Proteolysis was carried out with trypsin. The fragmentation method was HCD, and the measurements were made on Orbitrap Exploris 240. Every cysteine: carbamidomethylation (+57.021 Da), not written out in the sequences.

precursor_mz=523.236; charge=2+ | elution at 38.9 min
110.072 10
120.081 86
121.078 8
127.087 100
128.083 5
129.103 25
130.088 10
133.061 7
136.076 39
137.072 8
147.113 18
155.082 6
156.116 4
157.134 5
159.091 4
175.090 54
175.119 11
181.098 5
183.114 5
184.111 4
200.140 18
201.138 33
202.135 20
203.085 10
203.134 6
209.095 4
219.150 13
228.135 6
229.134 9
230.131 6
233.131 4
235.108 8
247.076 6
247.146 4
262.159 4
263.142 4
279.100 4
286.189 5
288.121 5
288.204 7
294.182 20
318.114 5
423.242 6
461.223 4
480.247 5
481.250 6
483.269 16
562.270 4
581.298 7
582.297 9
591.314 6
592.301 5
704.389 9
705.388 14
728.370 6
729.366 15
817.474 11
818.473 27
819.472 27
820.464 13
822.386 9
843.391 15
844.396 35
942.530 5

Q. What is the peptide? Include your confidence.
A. AMDFTGEFK
Confidence in the match: 99%
Other possibilities: nothing close

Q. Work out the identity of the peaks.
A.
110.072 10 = n/a
120.081 86 = F immonium
121.078 8 = n/a
127.087 100 = n/a
128.083 5 = n/a
129.103 25 = y_1-H2O
130.088 10 = y_1-NH3
133.061 7 = n/a
136.076 39 = n/a
137.072 8 = n/a
147.113 18 = y_1
155.082 6 = n/a
156.116 4 = n/a
157.134 5 = n/a
159.091 4 = n/a
175.090 54 = a_2
175.119 11 = n/a
181.098 5 = n/a
183.114 5 = n/a
184.111 4 = n/a
200.140 18 = n/a
201.138 33 = n/a
202.135 20 = n/a
203.085 10 = b_2
203.134 6 = n/a
209.095 4 = n/a
219.150 13 = n/a
228.135 6 = n/a
229.134 9 = n/a
230.131 6 = n/a
233.131 4 = n/a
235.108 8 = n/a
247.076 6 = n/a
247.146 4 = n/a
262.159 4 = n/a
263.142 4 = n/a
279.100 4 = n/a
286.189 5 = n/a
288.121 5 = TGE internal
288.204 7 = n/a
294.182 20 = y_2
318.114 5 = b_3
423.242 6 = n/a
461.223 4 = n/a
480.247 5 = y_4
481.250 6 = n/a
483.269 16 = n/a
562.270 4 = n/a
581.298 7 = y_5
582.297 9 = n/a
591.314 6 = n/a
592.301 5 = n/a
704.389 9 = n/a
705.388 14 = n/a
728.370 6 = y_6
729.366 15 = n/a
817.474 11 = n/a
818.473 27 = n/a
819.472 27 = n/a
820.464 13 = n/a
822.386 9 = n/a
843.391 15 = y_7
844.396 35 = n/a
942.530 5 = n/a

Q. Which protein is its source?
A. Serine/threonine-protein kinase STN8, chloroplastic (STN8, Q9LZV4), residues 172 to 180; it is shared, with other genes numbering 3.

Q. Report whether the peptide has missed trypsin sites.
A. The peptide contains none.